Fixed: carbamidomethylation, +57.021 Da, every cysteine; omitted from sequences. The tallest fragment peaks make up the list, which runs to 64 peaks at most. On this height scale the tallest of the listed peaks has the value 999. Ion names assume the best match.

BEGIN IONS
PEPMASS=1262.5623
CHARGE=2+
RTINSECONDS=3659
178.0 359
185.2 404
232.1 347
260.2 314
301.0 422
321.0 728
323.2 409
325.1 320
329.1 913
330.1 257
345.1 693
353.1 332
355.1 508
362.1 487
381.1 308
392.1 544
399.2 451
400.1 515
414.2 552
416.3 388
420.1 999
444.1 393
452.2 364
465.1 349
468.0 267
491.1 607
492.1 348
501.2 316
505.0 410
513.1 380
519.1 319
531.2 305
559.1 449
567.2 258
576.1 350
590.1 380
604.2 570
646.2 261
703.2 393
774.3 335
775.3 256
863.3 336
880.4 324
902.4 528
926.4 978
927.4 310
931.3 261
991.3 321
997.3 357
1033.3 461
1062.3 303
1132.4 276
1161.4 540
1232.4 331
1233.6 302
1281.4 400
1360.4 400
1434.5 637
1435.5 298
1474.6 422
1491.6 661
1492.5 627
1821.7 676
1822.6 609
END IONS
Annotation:
* 590.1 = y5
* 926.4 = y8 +HQA
* 997.3 = y9 +A
* 1434.5 = y13
* 1491.6 = y14 +G
* 1821.7 = y17 +GLC
* 185.2 = b2 +LA
* 345.1 = b3 +C
* 505.0 = b4 +C
* 604.2 = b5 +V
* 703.2 = b6 +V
* 1033.3 = b9 +GLC
* 927.4 = y8 isotope
* 1435.5 = y13 isotope
* 1492.5 = y14 isotope
* 1822.6 = y17 isotope
Proposed peptides:
#1 LACCVVGLCGPGPWAHQAQENAE (90%)
Modified residues: only the fixed ones | Calculated mass: 2523.1093 Da | Mass error: +0.3 ppm | Intensity explained: 30% | Bond coverage: 10 of 22 | Measured neutral mass: 2523.110 Da | Cleavage: one end was not made by the enzyme | Order not fixed by the main ion series: L1-A2, G7-C9, P11-W14, H16-A18, Q19-E23

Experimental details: The proteins were cleaved with trypsin. Spectra were acquired by HCD fragmentation. Fragment masses are of low resolution, good to about 0.5 m/z.